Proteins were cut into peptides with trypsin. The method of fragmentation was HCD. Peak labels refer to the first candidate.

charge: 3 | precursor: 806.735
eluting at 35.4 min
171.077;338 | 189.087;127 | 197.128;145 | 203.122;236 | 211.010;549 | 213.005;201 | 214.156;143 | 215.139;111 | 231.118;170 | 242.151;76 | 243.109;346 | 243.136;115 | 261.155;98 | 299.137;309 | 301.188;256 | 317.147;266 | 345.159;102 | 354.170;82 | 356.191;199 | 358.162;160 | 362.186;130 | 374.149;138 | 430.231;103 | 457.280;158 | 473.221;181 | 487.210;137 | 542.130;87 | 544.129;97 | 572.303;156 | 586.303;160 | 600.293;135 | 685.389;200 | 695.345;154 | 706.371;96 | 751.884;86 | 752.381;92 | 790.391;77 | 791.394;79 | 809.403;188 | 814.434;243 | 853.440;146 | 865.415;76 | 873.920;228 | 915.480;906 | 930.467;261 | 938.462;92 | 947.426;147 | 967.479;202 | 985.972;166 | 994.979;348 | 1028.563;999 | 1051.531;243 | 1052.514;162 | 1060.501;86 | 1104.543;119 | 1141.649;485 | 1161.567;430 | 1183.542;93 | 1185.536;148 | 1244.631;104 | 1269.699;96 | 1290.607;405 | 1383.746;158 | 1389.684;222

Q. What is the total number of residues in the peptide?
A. Residue count: 21.

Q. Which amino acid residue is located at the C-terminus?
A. Residue: arginine (R).

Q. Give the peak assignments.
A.
ion	m/z
y6+	706.37
y7+	853.44
y8+	967.48
y9+	1104.54
y10+	1161.57
y11+	1290.61
y12+	1389.68
y12++	695.35
y13++	751.88
y14++	809.40
y15++	873.92
y16++	930.47
y17++	994.98
y18++	1051.53
b2+	189.09
b3+	317.15
b4+	430.23
y15-NH3++	865.42
y17-H2O++	985.97
b2-H2O+	171.08
b3-H2O+	299.14
int(IED)	358.16
y13++ isotope	752.38

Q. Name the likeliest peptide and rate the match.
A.
1) STQIEIEDIVEGHNFSETLTR 0.99